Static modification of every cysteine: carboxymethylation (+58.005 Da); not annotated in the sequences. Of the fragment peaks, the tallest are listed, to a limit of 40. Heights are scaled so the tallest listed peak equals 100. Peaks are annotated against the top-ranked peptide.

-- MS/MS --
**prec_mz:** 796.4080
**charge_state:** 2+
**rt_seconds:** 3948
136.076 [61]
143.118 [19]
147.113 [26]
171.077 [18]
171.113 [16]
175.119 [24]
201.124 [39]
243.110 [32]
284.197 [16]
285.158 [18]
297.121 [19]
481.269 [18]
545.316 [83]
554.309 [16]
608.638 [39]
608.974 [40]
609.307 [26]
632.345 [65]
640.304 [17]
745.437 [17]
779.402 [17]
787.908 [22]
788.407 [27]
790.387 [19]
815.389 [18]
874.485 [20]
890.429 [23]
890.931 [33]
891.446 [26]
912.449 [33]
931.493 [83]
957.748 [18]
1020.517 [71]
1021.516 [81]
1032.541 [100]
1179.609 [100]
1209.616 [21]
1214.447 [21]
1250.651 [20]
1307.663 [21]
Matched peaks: 143.12: a2, 147.11: y1, 171.11: b2, 201.12: internal IS, 243.11: internal ANG, 285.16: b3, 545.32: y5, 632.35: y6, 745.44: y7, 787.91: p-17^2+, 788.41: p-17^2+ isotope, 874.49: y8, 931.49: y9, 1032.54: y10, 1179.61: y11, 1250.65: y12, 1307.66: y13
ID: VANGAFTGEISPGMIK (confidence 0.99)
Theoretical neutral mass: 1590.8076 Da
Error: -3.8 ppm
Bond coverage: 11 of 15
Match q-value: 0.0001

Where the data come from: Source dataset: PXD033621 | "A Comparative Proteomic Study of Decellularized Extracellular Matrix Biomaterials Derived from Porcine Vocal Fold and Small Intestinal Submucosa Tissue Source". Derived from Sus scrofa. Recorded for this sample: material: vocal fold; treatment: decellularized. Proteins were digested with trypsin. The experiment used Orbitrap Fusion as its mass spectrometer.